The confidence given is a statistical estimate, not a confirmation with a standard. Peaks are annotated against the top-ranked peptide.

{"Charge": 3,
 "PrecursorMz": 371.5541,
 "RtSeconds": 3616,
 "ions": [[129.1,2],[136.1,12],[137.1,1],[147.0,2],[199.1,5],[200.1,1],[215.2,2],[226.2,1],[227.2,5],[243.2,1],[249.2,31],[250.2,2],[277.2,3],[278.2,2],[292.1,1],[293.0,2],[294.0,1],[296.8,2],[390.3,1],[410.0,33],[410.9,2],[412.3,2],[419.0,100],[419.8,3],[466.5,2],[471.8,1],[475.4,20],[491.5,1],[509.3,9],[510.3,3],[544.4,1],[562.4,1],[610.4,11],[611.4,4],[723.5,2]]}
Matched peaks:
412.3 y3 +HQK
509.3 y4 +P
610.4 y5 +T
723.5 y6 +L
419.0 y7^2 +L
277.2 b2 +YL
296.8 y5-H2O^2
410.0 y7-H2O^2
249.2 a2
136.1 immonium Y
510.3 y4 M+1
611.4 y5 M+1
Best candidate: YLLLTPHQK
Estimated probability: 0.99
Next best: nothing close
Modified residues: none
Elemental formula: C53H85N13O13
Monoisotopic mass: 1111.6390 Da
Mass error: +1.3 ppm
Intensity explained: 78%
From protein: D-alanine--D-alanine ligase (ddl, Q6MQ94)
Residues: 158-166
Observed mass: 1111.640 Da

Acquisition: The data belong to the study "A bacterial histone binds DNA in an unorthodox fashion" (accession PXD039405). Sample details: organism: Bdellovibrio bacteriovorus; material: cells; extract: sucrose gradient top fraction (soluble cytosolic proteins); method: LTQ Orbitrap Velos, CID, 120 min stepped gradient. The sample was digested using trypsin. MS2 fragmentation method: CID. Low-resolution MS/MS; allow 0.5 m/z on fragment masses.